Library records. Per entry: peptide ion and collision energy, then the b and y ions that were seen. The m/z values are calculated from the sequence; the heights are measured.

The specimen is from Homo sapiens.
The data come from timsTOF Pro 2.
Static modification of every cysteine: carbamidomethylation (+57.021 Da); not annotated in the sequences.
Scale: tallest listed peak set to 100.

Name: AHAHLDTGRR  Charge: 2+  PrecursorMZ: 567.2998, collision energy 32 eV
209.103,86 [b2]; 489.289,44 [y4]; 645.310,12 [b6]; 717.400,100 [y6]; 925.496,78 [y8]; 959.481,12 [b9]

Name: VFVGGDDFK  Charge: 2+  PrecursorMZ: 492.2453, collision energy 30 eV
247.144,16 [b2]; 294.181,18 [y2]; 409.208,15 [y3]; 524.235,14 [y4]; 581.257,28 [y5]; 638.278,59 [y6]; 737.346,100 [y7]; 884.415,26 [y8]

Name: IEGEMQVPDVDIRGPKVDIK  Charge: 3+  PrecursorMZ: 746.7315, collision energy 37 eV
243.134,57 [b2]; 726.414,42 [y13^2+]; 775.949,100 [y14^2+]; 787.365,33 [b7]; 905.498,52 [y16^2+]; 998.530,33 [y18^2+]; 1025.647,30 [y9]; 1063.052,16 [y19^2+]
1326.625,22 [b12]

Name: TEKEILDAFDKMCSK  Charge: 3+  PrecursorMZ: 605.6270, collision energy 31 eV
234.145,32 [y2]; 394.175,49 [y3]; 458.207,68 [y7^2+]; 488.235,96 [b4]; 493.725,68 [y8^2+]; 524.271,59 [b9^2+]; 525.216,85 [y4]; 551.239,70 [y9^2+]
601.319,37 [b5]; 607.781,64 [y10^2+]; 653.311,54 [y5]; 664.323,40 [y11^2+]; 711.353,67 [b12^2+]; 714.403,50 [b6]; 728.844,84 [y12^2+]; 768.338,6 [y6]
792.892,49 [y13^2+]; 829.430,37 [b7]; 900.467,100 [b8]; 915.406,6 [y7]; 986.443,25 [y8]; 1101.470,12 [y9]; 1162.563,21 [b10]; 1214.554,65 [y10]
1327.638,40 [y11]

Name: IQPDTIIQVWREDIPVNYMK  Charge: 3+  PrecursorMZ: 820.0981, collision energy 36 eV
242.150,66 [b2]; 668.361,43 [b6]; 751.381,22 [y6]; 775.395,100 [y12^2+]; 864.465,26 [y7]; 952.509,47 [y15^2+]; 952.517,44 [b16^2+]; 1003.032,62 [y16^2+]
1108.534,36 [y9]; 1109.072,81 [y18^2+]

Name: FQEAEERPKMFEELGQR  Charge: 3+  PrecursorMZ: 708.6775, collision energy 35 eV
276.134,44 [b2]; 360.199,25 [y3]; 405.177,34 [b3]; 473.283,36 [y4]; 558.278,100 [b9^2+]; 569.290,68 [y9^2+]; 602.326,23 [y5]; 623.798,67 [b10^2+]
695.867,39 [y11^2+]; 697.332,45 [b11^2+]; 731.368,26 [y6]; 760.388,47 [y12^2+]; 761.853,32 [b12^2+]; 824.909,45 [y13^2+]; 826.375,29 [b13^2+]; 860.428,38 [y14^2+]
878.437,31 [y7]; 924.949,30 [y15^2+]; 975.457,33 [b16^2+]; 988.978,49 [y16^2+]; 1234.625,26 [y10]

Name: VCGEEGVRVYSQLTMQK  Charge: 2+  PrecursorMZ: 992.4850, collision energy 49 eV
275.171,15 [y2]; 406.212,100 [y3]; 507.260,33 [y4]; 620.344,34 [y5]; 731.303,28 [b7]; 748.402,41 [y6]; 835.434,29 [y7]; 887.404,33 [b8]
986.472,50 [b9]; 998.498,37 [y8]; 1149.536,13 [b10]; 1253.667,19 [y10]; 1352.735,6 [y11]; 1364.626,54 [b12]

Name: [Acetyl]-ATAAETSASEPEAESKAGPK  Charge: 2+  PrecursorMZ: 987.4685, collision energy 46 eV
286.140,81 [b3]; 486.219,51 [b5]; 674.299,100 [b7]; 1013.526,24 [y10]; 1229.601,26 [y12]

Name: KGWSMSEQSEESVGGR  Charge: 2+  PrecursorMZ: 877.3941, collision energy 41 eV
289.162,53 [y3]; 459.235,15 [b4]; 590.276,41 [b5]; 677.308,10 [b6]; 806.350,10 [b7]; 934.409,78 [b8]; 948.438,100 [y9]; 1382.585,62 [y13]
1465.626,52 [b13]

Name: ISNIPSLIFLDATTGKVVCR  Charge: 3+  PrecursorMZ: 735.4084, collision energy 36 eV
315.166,100 [b3]; 428.250,71 [b4]; 612.335,48 [b6]; 683.861,32 [y12^2+]; 718.403,49 [y6]; 740.403,49 [y13^2+]; 819.451,62 [y7]; 840.461,76 [y15^2+]
888.987,96 [y16^2+]; 920.498,42 [y8]; 991.535,41 [y9]; 1002.551,72 [y18^2+]; 1046.067,73 [y19^2+]; 1106.562,24 [y10]